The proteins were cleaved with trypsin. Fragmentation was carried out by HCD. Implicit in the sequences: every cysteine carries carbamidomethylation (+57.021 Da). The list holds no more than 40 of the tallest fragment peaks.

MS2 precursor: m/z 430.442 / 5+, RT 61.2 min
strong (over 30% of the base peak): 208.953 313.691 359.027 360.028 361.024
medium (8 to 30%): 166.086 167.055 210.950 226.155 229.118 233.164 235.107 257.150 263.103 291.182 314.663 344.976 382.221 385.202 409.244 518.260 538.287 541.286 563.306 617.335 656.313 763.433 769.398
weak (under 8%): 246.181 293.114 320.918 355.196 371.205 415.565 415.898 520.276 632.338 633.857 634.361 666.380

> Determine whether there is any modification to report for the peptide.
No, nothing to report.

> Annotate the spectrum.
246.18	y2
355.20	internal-PKE
382.22	y6++
385.20	b7++
409.24	y3
518.26	internal-PKEY
520.28	y4-H2O
538.29	y4
541.29	b5
563.31	b10++
633.86	y10++
634.36	y10++ 13C
666.38	y5
763.43	y6
769.40	b7

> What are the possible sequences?
HKAGFLDLKDFLPKEYVK, high, 99%

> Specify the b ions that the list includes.
b5, b7 and b10.

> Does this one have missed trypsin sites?
3 found, after K2, K9 and K14.